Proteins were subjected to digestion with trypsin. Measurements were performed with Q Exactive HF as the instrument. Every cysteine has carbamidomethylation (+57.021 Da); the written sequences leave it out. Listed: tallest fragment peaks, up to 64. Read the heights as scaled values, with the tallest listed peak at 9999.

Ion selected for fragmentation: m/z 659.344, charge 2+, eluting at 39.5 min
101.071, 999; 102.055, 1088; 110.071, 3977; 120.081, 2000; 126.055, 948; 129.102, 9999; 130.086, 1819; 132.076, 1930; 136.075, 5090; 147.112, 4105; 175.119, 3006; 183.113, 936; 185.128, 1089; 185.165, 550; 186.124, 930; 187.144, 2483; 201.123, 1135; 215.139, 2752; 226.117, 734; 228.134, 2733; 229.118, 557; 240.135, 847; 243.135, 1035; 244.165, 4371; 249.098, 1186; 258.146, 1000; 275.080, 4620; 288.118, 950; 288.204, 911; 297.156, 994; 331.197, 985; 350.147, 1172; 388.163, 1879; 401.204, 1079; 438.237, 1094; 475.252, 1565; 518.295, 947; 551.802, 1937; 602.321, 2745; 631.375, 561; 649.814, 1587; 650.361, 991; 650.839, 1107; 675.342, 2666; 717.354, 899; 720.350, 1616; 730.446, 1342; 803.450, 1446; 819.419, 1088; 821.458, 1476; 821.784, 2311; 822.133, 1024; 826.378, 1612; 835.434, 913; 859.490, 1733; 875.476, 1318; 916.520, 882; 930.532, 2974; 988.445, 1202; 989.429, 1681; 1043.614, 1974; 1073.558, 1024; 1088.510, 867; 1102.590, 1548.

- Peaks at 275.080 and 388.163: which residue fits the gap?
  Difference 113.083, in line with leucine or isoleucine (L/I) (residue mass 113.084).

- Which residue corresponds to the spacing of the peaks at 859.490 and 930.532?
  The gap amounts to 71.042; the matching residue is alanine (A) at residue mass 71.037.

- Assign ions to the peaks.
  - y1, 147.112
- y4, 518.295
- y5, 631.375
- y6, 730.446
- y7, 859.490
- y8, 930.532
- y9, 1043.614
- y10(2+), 602.321
- b2, 275.080
- b3, 388.163
- y1-18, 129.102
- y1-17, 130.086
- y2-18, 258.146
- precursor-17(2+), 650.839
- Imm-E, 102.055

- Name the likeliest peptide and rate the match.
    NCLAEVLKNEK (confident)

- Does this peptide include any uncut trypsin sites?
  1, located after K8.

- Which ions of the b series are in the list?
  b2 and b3.

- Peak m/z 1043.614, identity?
  Ion: y9. m/z: 1043.614. Corresponds to the last 9 residues (LAEVLKNEK), charge 1+.

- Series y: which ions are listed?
  y1, y4, y5, y6, y7, y8, y9 and y10.